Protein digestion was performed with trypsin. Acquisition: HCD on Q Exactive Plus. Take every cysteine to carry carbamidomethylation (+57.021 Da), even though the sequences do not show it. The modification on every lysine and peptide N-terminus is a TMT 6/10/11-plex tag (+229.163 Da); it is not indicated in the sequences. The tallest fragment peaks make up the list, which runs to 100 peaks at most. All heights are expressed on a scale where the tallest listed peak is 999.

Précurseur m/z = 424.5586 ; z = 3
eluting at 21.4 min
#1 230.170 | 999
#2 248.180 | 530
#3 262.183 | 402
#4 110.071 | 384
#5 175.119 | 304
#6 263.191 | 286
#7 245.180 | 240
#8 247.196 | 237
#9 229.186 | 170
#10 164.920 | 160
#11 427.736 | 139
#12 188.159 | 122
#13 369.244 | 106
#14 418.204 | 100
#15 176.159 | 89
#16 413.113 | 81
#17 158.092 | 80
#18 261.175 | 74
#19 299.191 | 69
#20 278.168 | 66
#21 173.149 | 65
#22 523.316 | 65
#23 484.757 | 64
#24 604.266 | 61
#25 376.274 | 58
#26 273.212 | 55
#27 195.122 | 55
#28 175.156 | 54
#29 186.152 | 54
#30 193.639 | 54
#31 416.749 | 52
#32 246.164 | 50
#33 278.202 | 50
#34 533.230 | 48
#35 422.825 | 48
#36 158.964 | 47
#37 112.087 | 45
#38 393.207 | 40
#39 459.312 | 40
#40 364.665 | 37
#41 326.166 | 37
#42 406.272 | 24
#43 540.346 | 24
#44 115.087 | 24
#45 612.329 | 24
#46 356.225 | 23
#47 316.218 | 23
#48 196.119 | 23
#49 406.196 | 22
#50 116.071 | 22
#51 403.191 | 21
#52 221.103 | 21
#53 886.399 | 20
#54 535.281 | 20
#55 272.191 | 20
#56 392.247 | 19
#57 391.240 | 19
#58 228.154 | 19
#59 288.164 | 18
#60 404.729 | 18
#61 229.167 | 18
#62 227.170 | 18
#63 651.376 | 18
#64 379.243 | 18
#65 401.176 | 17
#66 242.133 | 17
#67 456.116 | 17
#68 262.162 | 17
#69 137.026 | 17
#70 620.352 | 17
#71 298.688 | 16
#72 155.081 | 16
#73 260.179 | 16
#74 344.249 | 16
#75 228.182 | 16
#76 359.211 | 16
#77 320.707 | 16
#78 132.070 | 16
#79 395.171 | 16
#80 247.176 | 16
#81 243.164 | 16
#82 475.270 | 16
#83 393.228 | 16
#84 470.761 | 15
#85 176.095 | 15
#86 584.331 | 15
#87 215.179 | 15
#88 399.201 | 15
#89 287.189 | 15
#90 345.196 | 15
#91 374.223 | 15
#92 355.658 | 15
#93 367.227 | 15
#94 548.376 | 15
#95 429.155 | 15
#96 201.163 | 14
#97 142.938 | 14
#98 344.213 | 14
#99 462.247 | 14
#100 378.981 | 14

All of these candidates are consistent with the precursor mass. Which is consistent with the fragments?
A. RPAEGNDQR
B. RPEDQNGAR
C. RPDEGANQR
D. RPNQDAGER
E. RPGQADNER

(E)
Looking at matched b and y ions, we get 6 for A, 4 for B, 4 for C, 6 for D and 9 for E.

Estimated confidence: firm, 99%
Matched peaks:
y1: 175.119
y3: 418.204
y4: 533.230
y5: 604.266
y8: 886.399
b1++: 193.639
b3: 540.346
b6++: 427.736
b7++: 484.757
y1-NH3: 158.092
y3-NH3: 401.176
b3-NH3: 523.316
b3-NH3++: 262.162
b4-NH3: 651.376
imm(R-NH3): 112.087
whole tag: 230.170